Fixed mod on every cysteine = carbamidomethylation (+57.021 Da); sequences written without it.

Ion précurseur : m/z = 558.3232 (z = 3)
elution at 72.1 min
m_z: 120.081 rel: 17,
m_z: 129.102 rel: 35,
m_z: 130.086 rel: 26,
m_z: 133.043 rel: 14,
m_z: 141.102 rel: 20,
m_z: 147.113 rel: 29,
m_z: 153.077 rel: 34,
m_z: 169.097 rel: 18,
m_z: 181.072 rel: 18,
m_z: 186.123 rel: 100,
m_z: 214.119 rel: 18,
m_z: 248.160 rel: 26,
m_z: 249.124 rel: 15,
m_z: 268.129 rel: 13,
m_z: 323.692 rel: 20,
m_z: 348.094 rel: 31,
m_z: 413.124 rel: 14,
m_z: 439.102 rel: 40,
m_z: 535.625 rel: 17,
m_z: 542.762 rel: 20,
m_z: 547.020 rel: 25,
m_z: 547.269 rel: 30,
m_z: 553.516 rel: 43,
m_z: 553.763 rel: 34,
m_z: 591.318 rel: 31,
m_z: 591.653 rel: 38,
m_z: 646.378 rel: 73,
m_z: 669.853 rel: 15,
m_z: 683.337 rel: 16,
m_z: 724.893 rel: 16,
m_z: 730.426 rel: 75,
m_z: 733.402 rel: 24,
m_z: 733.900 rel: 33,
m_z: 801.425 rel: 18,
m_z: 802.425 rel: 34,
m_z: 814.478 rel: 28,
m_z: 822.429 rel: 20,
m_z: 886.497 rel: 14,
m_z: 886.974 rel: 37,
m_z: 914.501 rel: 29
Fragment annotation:
y1-18 129.102
y1-17 130.086
y1 147.113
a2 186.123
b2 214.119
y2 248.160
y6^2+ 323.692
y6 646.378
y14^2+ 730.426
b8 801.425
b9 914.501
Ranked matches:
#1 NVTSRVSGLLPSTITK (probable)
Modifications: none | Precursor mass error: -2.5 ppm | Backbone bonds with an ion: 6 of 15 | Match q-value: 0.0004 | Taxon: Trichoplusia ni | Observed mass: 1671.948 Da | Order taken from the database: N1-V2, T3-G8, P11-I14

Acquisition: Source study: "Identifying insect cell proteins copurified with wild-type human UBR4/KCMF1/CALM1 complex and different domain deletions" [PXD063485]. The sample originates from Trichoplusia ni. The sample was digested using trypsin. Measured on Orbitrap Exploris 480 (HCD).